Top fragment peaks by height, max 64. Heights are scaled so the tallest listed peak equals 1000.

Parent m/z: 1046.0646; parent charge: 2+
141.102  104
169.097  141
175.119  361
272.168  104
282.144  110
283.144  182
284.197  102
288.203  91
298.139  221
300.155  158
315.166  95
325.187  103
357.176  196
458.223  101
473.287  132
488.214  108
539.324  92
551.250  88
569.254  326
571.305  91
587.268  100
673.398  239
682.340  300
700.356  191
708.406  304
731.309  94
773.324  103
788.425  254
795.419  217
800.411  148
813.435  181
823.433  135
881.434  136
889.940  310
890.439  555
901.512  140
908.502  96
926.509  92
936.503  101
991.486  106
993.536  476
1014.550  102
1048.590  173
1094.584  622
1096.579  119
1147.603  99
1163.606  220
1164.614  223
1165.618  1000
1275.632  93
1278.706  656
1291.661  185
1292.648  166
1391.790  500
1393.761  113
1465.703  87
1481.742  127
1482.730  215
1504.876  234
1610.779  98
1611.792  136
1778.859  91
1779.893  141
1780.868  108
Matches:
1. [Acetyl]-ETGEKLLLATGLDGSYLLR | 0.90
PTMs: acetylation on the N-terminus
Error: -5.4 ppm
Share of listed intensity explained: 49%
From protein: SH2 domain-containing protein 1A (SH2D1A, O60880)
Position in protein: 14-32
Species: Homo sapiens
Observed mass: 2090.115 Da
Residues whose order the peaks leave open: E1-K5, G11-L12, G14-L17
Identified fragments: {"y1": 175.119, "y2": 288.203, "int GEK": 315.166, "b5-H2O": 569.254, "b5": 587.268, "b6-H2O": 682.340, "b6": 700.356, "y6": 708.406, "b7-H2O": 795.419, "b7": 813.435, "y7": 823.433, "y17-NH3²⁺": 901.512, "b8-H2O": 908.502, "b8": 926.509, "y9": 993.536, "y10": 1094.584, "y11-H2O": 1147.603, "y11": 1165.618, "y12": 1278.706, "y13": 1391.790, "y14": 1504.876}

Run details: The sample analysed here came from Homo sapiens. A COFRADIC protocol is applied to enrich ubiquitinated peptides from a native human Jurkat cell lysate and map endogenous ubiquitination sites without tagged ubiquitin or remnant antibodies. A single lysate was processed and its COFRADIC fractions were analysed separately by LC-MS/MS. Sample details: run type: fraction series; strain: Jurkat; material: cell lysate; extract: ubiquitinated peptides (COFRADIC enrichment); method: Q Exactive. enzyme=trypsin. Fragmentation type: HCD.